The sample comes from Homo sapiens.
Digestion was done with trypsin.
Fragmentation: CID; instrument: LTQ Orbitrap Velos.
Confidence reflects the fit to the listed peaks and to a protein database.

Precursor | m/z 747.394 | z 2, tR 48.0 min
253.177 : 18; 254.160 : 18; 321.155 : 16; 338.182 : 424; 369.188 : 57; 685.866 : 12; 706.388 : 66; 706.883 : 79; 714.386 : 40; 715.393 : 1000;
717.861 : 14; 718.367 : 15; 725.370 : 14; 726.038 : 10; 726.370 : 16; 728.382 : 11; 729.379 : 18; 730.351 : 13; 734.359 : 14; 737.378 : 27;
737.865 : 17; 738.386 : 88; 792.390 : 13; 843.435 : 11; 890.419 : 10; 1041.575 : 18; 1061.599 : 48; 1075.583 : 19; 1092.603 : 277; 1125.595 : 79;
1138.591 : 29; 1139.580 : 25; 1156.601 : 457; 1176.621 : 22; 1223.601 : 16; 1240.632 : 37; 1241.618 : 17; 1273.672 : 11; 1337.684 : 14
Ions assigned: b2 at 254.160, y2-NH3 at 321.155, y2 at 338.182, b3 at 369.188, precursor-CH4SO++ at 715.393, precursor-H2O++ at 738.386, b7 at 843.435, b9 at 1041.575, y9-CH4SO at 1061.599, b10-CH4SO at 1092.603, y9 at 1125.595, b10-H2O at 1138.591, b10-NH3 at 1139.580, b10 at 1156.601, y10-CH4SO at 1176.621, y10-NH3 at 1223.601, y10 at 1240.632, y11-CH4SO at 1273.672, y11 at 1337.684
First choice: RPDLLTM(ox)VVDYR
Match probability: 99%
Formula: C65H108N18O20S
Explained intensity: 86%
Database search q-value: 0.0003
Source protein: Astrocytic phosphoprotein PEA-15 (PEA15, Q15121)
Taxon: Homo sapiens
Measured neutral mass: 1492.773 Da
Order taken from the database: L4-M7, Y11-R12